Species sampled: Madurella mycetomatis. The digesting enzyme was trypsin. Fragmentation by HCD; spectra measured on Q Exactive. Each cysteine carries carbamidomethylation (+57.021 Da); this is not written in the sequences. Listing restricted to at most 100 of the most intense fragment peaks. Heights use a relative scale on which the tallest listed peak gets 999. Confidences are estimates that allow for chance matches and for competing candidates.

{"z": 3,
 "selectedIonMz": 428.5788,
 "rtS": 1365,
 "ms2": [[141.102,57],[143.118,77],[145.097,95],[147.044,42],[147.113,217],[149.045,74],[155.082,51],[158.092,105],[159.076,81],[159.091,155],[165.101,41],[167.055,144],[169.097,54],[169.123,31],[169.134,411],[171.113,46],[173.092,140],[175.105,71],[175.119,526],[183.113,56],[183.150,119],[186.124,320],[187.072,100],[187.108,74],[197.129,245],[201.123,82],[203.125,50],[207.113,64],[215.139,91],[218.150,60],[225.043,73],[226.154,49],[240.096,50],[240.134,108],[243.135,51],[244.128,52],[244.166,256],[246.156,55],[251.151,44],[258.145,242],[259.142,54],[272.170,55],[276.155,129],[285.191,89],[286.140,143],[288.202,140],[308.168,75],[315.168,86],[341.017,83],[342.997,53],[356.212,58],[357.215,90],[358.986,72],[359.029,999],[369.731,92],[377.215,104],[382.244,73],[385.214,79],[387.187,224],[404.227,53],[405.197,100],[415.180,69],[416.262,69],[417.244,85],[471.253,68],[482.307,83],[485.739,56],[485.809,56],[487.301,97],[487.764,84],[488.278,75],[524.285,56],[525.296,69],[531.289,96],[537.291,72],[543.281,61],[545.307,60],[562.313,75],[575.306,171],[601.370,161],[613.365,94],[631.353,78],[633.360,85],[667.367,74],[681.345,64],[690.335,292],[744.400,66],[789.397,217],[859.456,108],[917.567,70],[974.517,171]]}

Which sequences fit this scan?
LPVGKVDAVEEK
Confidence in the match: secure

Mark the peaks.
m/z 147.113: y1
m/z 183.150: a2
m/z 244.128: y4-NH3(2+)
m/z 258.145: y2-H2O
m/z 276.155: y2
m/z 285.191: int VGK
m/z 286.140: int VDA
m/z 382.244: int PVGK
m/z 387.187: y3-H2O
m/z 405.197: y3
m/z 415.180: int DAVE
m/z 487.764: y9(2+)
m/z 537.291: y10(2+)
m/z 575.306: y5
m/z 690.335: y6
m/z 789.397: y7
m/z 974.517: y9

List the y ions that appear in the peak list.
y1, y2, y3, y5, y6, y7, y9 and y10.

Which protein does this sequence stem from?
Malate dehydrogenase (MMYC01_200579, A0A175WGL9), residues 299 to 310.

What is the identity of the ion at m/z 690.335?
The m/z 690.335 peak is y6, meaning the last 6 residues (DAVEEK), charge 1+.